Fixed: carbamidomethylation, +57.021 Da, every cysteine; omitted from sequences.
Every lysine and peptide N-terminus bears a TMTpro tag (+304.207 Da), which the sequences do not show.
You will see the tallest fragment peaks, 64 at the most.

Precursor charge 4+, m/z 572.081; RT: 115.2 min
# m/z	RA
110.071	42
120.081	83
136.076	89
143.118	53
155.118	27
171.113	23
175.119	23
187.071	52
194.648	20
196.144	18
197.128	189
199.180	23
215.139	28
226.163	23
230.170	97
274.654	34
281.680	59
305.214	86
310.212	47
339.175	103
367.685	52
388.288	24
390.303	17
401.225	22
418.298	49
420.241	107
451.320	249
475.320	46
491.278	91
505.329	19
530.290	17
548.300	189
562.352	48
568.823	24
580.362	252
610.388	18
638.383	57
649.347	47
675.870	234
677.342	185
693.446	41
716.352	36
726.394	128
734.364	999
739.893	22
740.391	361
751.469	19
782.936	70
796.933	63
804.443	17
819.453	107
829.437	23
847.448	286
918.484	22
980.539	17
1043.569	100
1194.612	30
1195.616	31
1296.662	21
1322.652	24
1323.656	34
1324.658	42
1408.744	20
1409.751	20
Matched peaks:
  136.076 imm(Y)
  226.163 y1++
  281.680 y2-H2O++
  305.214 cleaved tag
  390.303 a1+
  418.298 b1+
  451.320 y1+
  475.320 b2+
  562.352 y2-H2O+
  568.823 b7++
  580.362 y2+
  610.388 a3+
  638.383 b3+
  675.870 b9++
  693.446 y3+
  740.391 b10++
  751.469 b4+
  796.933 b11++
  980.539 b6+
Sequences that fit:
  IGYLNDRVDELLEK | 99%
Modified residues: only the fixed ones
Formula: C90[13C]14H171N21[15N]4O31
Monoisotopic mass: 2284.2924 Da
Explained intensity: 32%
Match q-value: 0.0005
Protein match: Cytosolic 5'-nucleotidase 3A (NT5C3A, Q9H0P0)
Position in protein: 297-310
Protein's organism: Homo sapiens
Observed mass: 2284.295 Da

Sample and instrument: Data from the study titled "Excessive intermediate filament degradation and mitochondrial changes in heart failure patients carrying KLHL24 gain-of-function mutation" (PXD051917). The biological source of the sample is Homo sapiens. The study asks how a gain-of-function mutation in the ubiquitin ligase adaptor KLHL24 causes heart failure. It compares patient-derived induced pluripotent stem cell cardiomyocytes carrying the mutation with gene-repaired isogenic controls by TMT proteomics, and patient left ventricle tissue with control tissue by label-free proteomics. The peptides come from proteins digested with trypsin. Instrument used: Orbitrap Exploris 480. Fragmentation used: HCD.